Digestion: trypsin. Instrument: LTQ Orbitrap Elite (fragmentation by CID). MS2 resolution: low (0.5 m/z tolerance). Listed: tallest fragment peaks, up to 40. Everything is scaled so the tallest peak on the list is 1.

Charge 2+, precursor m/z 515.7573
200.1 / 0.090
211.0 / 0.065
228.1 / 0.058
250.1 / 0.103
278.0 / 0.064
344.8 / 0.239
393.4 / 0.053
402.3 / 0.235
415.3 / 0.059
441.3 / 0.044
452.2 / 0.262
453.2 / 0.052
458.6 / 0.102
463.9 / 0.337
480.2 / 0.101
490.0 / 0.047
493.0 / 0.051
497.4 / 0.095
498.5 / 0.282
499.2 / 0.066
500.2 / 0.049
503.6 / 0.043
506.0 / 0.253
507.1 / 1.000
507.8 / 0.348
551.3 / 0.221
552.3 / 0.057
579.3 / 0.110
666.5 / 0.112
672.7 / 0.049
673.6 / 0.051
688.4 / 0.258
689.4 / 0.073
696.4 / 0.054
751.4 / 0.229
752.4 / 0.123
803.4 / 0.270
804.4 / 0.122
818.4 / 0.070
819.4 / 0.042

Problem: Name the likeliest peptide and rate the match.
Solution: NLDHVYNR
Match probability: 0.99

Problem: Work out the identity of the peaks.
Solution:
ion	m/z
a2	200.1
b2-NH3	211.0
b2	228.1
y5++	344.8
y6++	402.3
y3	452.2
y3 iso1	453.2
b4	480.2
precursor-H2O++	507.1
y4	551.3
y4 iso1	552.3
b5	579.3
y5	688.4
y5 iso1	689.4
y6	803.4
y6 iso1	804.4